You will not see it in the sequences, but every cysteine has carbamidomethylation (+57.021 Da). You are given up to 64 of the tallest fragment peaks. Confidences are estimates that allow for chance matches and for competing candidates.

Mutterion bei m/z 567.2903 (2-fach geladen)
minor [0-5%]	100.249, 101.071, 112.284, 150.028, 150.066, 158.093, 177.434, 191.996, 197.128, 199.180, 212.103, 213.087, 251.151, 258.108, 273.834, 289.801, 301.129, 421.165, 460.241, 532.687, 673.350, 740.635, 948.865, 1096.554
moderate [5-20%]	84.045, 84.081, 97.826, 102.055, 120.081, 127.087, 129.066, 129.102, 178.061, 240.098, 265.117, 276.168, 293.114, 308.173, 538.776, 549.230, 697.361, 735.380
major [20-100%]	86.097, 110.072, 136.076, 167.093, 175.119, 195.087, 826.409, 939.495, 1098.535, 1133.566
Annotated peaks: y1 (175.119), y5 (697.361), y6 (826.409), y7 (939.495), y8^2 (538.776), b2 (195.087), b3 (308.173), y1-NH3 (158.093), a2 (167.093), p (1133.566), int. HL (251.151), imm. E-H2O (84.045), imm. L/I (86.097), imm. E (102.055), imm. H (110.072), imm. F (120.081)
Best match: GHLEFFVER [firm, 99%]
Molecular formula: C53H76N14O14
Precursor mass error: -0.4 ppm
Bonds covered: 5 of 8
Species: Pseudomonas aeruginosa

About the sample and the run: Sample organism: Pseudomonas aeruginosa BWHPSA046. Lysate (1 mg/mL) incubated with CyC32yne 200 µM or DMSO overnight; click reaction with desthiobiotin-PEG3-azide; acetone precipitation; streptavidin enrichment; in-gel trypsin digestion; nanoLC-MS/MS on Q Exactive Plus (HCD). Experimental condition: strain: PAO1; material: total cell lysate; extract: streptavidin enrichment of desthiobiotin-clicked proteins. Digestion protease: trypsin. Instrument for these spectra: Q Exactive Plus. The peak lists were processed by MaxQuant, which moves fragments of known charge to their 1+ m/z.